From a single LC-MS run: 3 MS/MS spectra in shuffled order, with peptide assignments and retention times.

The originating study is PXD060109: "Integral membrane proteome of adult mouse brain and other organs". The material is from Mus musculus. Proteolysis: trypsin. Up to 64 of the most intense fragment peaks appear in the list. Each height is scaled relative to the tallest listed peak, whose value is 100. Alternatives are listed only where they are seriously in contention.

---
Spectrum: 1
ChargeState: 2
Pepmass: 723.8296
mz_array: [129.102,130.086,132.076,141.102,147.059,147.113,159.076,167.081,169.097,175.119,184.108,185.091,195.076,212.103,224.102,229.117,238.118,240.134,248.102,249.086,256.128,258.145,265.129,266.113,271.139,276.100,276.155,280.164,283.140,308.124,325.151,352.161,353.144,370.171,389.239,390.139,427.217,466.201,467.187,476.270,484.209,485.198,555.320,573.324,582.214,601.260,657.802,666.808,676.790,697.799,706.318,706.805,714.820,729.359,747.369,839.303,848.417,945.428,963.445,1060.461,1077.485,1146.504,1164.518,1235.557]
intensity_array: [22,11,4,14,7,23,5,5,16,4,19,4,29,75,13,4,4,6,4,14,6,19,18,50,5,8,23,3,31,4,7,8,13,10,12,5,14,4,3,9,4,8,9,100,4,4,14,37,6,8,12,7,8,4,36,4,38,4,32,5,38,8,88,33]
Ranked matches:
* NPASNDTC(+71.04)PSLEK (confidence 90%)
Peak identities: y(1) 147.113, y(2) 276.155, y(3) 389.239, y(4) 476.270, y(5) 573.324, y(6) 747.369, y(7) 848.417, y(8) 963.445, y(9) 1077.485, y(10) 1164.518, y(11) 1235.557, y(12)²⁺ 666.808, b(2) 212.103, b(3) 283.140, b(4) 370.171, b(5) 484.209, y(1)-H2O 129.102, y(1)-NH3 130.086, y(2)-H2O 258.145, y(6)-H2O 729.359, y(8)-H2O 945.428, y(9)-NH3 1060.461, y(10)-H2O 1146.504, y(12)-H2O²⁺ 657.802, b(2)-NH3 195.076, b(3)-H2O 265.129, b(3)-NH3 266.113, b(4)-H2O 352.161, b(4)-NH3 353.144, b(5)-H2O 466.201, b(5)-NH3 467.187, b(6)-NH3 582.214, a(2) 184.108, parent-H2O²⁺ 714.820, internal PA-CO 141.102, internal AS 159.076, internal PS-H2O 167.081, internal PA 169.097, internal PS 185.091, internal PAS-H2O 238.118, internal PAS 256.128, internal TC(+71.04) 276.100, internal PSLE 427.217, internal PASND 485.198
Recorded at 43.8 min

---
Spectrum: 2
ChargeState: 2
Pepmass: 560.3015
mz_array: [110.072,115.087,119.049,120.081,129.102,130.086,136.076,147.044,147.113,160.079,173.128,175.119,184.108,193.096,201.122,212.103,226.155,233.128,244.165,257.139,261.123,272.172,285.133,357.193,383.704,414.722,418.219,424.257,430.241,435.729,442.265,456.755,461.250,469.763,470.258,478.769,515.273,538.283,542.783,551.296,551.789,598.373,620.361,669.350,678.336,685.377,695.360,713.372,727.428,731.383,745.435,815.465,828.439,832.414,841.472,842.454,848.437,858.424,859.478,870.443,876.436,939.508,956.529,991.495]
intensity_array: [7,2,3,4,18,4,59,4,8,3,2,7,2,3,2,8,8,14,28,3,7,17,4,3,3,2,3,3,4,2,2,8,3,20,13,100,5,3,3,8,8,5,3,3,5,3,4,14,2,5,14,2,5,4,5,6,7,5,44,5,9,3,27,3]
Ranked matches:
* YPNFRPTPK (confidence 99%)
Peak identities: y(1) 147.113, y(2) 244.165, y(4) 442.265, y(6) 745.435, y(7) 859.478, y(7)²⁺ 430.241, y(8) 956.529, y(8)²⁺ 478.769, b(2) 261.123, b(5) 678.336, b(7) 876.436, y(1)-H2O 129.102, y(1)-NH3 130.086, y(2)-H2O 226.155, y(4)-H2O 424.257, y(6)-H2O 727.428, y(7)-H2O 841.472, y(7)-NH3 842.454, y(8)-NH3 939.508, y(8)-H2O²⁺ 469.763, y(8)-NH3²⁺ 470.258, b(7)-H2O 858.424, a(2) 233.128, a(7) 848.437, parent-H2O²⁺ 551.296, parent-NH3²⁺ 551.789, internal PN-CO 184.108, internal PN 212.103, internal NFR 418.219, internal PNFR 515.273, internal PNFRPT 713.372, imm(F) 120.081, imm(Y) 136.076
Recorded at 68.5 min

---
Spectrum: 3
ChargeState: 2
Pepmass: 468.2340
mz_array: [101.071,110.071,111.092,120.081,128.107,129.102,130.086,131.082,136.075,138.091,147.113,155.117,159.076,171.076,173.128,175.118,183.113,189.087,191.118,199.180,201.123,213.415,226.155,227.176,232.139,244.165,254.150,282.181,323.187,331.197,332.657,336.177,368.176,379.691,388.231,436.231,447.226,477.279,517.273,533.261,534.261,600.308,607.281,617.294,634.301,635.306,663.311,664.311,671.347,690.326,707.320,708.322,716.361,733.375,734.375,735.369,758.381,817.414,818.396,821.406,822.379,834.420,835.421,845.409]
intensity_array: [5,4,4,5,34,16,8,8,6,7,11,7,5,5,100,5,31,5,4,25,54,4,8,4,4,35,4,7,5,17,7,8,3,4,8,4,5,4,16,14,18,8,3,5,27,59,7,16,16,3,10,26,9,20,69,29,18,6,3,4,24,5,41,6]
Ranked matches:
* LSAM(+15.99)EK(+27.99)GR (confidence 90%)
Peak identities: y(1) 175.118, y(2) 232.139, y(3) 388.231, y(4) 517.273, y(5) 664.311, y(5)²⁺ 332.657, y(6)²⁺ 368.176, y(7) 822.379, b(2) 201.123, y(5)-CH4SO 600.308, y(6)-CH4SO 671.347, y(6)-CH4SO²⁺ 336.177, y(7)-CH4SO 758.381, b(2)-H2O 183.113, b(3)-H2O 254.150, a(2) 173.128, a(3) 244.165
Recorded at 27.7 min